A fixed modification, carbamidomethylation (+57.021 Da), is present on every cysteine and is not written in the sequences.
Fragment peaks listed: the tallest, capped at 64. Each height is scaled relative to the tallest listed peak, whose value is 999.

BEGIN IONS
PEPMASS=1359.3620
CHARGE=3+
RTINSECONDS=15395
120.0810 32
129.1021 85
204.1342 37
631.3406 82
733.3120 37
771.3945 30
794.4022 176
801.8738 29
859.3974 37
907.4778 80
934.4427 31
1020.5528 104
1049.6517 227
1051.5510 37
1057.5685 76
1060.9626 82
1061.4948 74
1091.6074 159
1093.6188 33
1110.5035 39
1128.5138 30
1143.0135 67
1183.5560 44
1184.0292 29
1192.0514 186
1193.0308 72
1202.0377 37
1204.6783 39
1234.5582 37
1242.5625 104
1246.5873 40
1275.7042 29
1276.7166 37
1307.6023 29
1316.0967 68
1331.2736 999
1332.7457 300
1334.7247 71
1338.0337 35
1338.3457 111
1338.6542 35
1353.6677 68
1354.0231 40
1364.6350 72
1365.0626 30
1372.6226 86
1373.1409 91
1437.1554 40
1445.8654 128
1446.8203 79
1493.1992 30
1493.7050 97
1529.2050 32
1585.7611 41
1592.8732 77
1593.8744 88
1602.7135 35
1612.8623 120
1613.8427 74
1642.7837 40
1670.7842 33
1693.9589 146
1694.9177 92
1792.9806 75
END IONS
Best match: LM[+15.9949]EDLDRNKDQEVNFQEYVTFLGALALIYNEALKG
Assignment confidence: high, 90%
Next best: none
Formula: C182H283N45O59S; Precursor error: +9.6 ppm; Matched intensity: 44%; Cleavages seen: 17 of 34; Taxon: Homo sapiens; Observed mass: 4075.064 Da; Order taken from the database: L1-D6, R7-D10, Q11-V13, N14-E17, N30-L33, K34-G35
Annotated peaks:
1332.7457  y_13
1192.0514  b_19++
794.4022  y_7
1091.6074  y_10
1693.9589  y_16
1020.5528  y_9
1242.5625  b_20++
1493.7050  b_25++ M+1
1593.8744  y_15 M+1
1372.6226  b_22++
1060.9626  b_17++
631.3406  y_6
907.4778  y_8
1592.8732  y_15
1792.9806  y_17
1316.0967  b_21++
1353.6677  parent-NH3+++
1183.5560  b_19-NH3++
1246.5873  b_10
1204.6783  y_11
733.3120  b_6
204.1342  y_2
1276.7166  y_12 M+1
1602.7135  b_13
120.0810  imm. F
1493.1992  b_25++
1307.6023  b_21-NH3++
1275.7042  y_12
801.8738  b_13++

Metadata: The sample was prepared from Homo sapiens. SILAC-labelled cell lysates mixed 1:1:1, LysC/trypsin digestion, TiO2 phosphopeptide enrichment (three rounds); nanoLC C18 50 cm, 250 min gradient, Q Exactive DDA Top10 (phospho) or Top12 (proteome); MaxQuant. Conditions of this sample: strain: HCT116; material: cells; medium: SILAC RPMI 1640 with dialysed fetal bovine serum; method: triple SILAC, Q Exactive DDA Top12 proteome. Note that fragmentation was by HCD.